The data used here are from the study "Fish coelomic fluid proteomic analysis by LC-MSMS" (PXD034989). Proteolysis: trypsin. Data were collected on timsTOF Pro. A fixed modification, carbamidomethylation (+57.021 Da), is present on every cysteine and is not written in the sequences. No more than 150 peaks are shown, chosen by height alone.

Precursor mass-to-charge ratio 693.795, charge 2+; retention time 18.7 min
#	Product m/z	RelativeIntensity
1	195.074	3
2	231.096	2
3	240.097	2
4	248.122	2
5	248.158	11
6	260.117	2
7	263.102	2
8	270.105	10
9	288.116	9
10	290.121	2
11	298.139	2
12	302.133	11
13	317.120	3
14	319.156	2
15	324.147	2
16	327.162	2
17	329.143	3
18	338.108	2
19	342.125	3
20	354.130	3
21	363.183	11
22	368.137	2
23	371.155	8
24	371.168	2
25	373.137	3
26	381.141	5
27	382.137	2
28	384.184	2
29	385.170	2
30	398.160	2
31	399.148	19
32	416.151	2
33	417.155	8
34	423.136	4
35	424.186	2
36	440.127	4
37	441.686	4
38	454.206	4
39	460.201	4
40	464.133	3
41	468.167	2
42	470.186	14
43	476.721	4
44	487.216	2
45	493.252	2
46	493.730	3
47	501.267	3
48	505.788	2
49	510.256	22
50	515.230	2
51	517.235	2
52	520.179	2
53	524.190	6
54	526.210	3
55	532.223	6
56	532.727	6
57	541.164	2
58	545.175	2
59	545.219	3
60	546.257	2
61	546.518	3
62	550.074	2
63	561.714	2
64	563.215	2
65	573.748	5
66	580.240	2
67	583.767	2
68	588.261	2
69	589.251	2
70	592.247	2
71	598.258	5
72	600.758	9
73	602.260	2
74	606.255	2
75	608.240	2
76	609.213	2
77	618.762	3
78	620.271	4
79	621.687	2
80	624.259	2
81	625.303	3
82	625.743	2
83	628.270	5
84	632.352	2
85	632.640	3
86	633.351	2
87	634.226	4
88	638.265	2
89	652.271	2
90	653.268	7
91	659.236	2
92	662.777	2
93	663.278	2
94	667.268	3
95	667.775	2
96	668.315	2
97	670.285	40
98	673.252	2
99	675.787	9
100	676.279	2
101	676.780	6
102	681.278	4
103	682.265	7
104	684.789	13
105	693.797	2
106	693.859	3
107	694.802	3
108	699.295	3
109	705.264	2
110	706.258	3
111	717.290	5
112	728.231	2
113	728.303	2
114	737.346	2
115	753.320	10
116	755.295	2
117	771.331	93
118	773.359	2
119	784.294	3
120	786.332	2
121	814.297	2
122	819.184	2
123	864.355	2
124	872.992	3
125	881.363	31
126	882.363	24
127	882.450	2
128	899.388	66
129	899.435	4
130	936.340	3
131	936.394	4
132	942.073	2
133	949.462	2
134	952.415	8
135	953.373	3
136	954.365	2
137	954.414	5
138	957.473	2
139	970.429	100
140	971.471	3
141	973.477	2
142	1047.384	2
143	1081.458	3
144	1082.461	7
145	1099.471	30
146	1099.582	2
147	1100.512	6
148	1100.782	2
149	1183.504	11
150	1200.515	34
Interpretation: GETEAQTCFDTK
Probability: 0.99
Modifications: only the fixed ones; Elemental formula: C56H87N15O24S; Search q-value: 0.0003; Protein: Serum albumin 2-like (LOC115200616, A0A673XG41); Protein positions: 188-199; Observed mass: 1385.575 Da; Order taken from the database: G1-E2, T11-K12
Ions assigned: {"970.429": "y(8)+", "771.331": "y(6)+", "899.388": "y(7)+", "670.285": "y(5)+", "1200.515": "y(10)+", "881.363": "y(7)-H2O+", "1099.471": "y(9)+", "882.363": "y(7)-H2O+ M+1", "510.256": "y(4)+", "399.148": "b(4)-H2O+", "470.186": "b(5)-H2O+", "684.789": "p-H2O++", "1183.504": "y(10)-NH3+", "248.158": "y(2)+", "302.133": "int TEA", "363.183": "y(3)+", "270.105": "b(3)-H2O+", "753.320": "y(6)-H2O+", "600.758": "y(10)++", "288.116": "b(3)+", "417.155": "b(4)+", "952.415": "y(8)-H2O+", "1082.461": "y(9)-NH3+", "653.268": "y(5)-NH3+", "717.290": "b(7)+", "598.258": "b(6)-H2O+", "441.686": "y(7)-NH3++", "476.721": "y(8)-H2O++", "1081.458": "y(9)-H2O+", "329.143": "int EAQ", "699.295": "b(7)-H2O+", "263.102": "int FD", "693.797": "p++", "652.271": "y(5)-H2O+", "592.247": "y(10)-NH3++", "231.096": "int ET"}